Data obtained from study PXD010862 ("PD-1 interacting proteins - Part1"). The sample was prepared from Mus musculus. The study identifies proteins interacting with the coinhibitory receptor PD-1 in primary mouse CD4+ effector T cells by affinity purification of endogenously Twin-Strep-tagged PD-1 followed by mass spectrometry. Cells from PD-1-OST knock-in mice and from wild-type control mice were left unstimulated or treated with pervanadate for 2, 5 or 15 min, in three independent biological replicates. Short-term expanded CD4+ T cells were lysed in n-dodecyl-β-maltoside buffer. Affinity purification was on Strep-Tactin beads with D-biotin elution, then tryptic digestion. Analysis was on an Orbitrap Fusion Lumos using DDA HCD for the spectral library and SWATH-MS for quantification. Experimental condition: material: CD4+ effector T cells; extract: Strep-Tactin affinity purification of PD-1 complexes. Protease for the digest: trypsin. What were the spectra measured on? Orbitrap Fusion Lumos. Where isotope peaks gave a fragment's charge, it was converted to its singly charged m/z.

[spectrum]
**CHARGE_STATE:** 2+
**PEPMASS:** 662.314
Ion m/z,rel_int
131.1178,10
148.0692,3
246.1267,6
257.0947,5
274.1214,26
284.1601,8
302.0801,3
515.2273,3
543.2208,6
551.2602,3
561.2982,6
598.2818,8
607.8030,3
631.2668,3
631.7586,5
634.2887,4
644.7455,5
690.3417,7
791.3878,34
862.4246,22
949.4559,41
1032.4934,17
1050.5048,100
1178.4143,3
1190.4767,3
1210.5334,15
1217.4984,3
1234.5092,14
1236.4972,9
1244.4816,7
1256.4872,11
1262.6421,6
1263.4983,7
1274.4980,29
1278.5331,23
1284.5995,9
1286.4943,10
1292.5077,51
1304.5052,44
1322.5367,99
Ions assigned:
| m/z | ion |
|---|---|
| 246.1267 | a2 |
| 274.1214 | b2 |
| 515.2273 | b5-H2O |
| 791.3878 | y7 |
| 862.4246 | y8 |
| 949.4559 | y9 |
| 1032.4934 | y10-H2O |
| 1050.5048 | y10 |
| 1210.5334 | y11 |
Shortlist:
1. LC[Carbamidomethyl]TSAAESEVTR | 90%
Modifications: carbamidomethylation on C2 | Elemental formula: C52H90N16O22S | Backbone bonds with an ion: 5 of 11 | Protein: Cytochrome b-c1 complex subunit 1, mitochondrial (Uqcrc1, Q3THM1) | Position in protein: 379-390 | Protein's organism: Mus musculus | Neutral mass: 1322.613 Da